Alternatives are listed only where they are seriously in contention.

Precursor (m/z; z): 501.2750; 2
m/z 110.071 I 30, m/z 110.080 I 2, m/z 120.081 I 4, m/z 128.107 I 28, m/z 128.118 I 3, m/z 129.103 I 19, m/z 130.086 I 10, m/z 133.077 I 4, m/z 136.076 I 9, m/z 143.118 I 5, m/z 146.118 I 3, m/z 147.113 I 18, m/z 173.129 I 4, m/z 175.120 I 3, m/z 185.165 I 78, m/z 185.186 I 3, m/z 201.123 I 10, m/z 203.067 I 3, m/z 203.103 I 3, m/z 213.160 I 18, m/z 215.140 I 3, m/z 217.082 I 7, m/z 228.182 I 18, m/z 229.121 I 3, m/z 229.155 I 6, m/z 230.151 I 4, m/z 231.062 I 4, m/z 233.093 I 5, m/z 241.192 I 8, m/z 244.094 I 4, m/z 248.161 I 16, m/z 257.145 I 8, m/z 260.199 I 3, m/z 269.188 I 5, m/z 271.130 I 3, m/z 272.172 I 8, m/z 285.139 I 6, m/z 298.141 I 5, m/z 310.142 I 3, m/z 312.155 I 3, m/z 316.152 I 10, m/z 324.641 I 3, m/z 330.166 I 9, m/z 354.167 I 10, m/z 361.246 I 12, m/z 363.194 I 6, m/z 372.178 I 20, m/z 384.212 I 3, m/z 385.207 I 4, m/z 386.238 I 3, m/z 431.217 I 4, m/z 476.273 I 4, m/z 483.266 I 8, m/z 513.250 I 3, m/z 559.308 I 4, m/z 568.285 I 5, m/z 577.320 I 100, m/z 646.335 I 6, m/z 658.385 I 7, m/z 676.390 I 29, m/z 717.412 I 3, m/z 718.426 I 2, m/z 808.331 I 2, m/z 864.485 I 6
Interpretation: HFIDQTLK
Certainty: 0.85
Runners-up: -
Theoretical neutral mass: 1000.5342 Da; Bond coverage: 6 of 7; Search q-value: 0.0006; Measured neutral mass: 1000.535 Da; Stretches of unproven order: I3-D4
Assigned peaks: 147.11 = y1; 260.20 = y2; 361.25 = y3; 717.41 = y6; 864.49 = y7; 285.14 = b2; 513.25 = b4; 129.10 = y1-H2O; 130.09 = y1-NH3; 312.16 = b5-H2O++; 257.15 = a2; 110.07 = immonium H; 120.08 = immonium F

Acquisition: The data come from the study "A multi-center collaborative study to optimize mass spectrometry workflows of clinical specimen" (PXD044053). This one is from Homo sapiens. enzyme=trypsin. MS2 fragmentation method: HCD.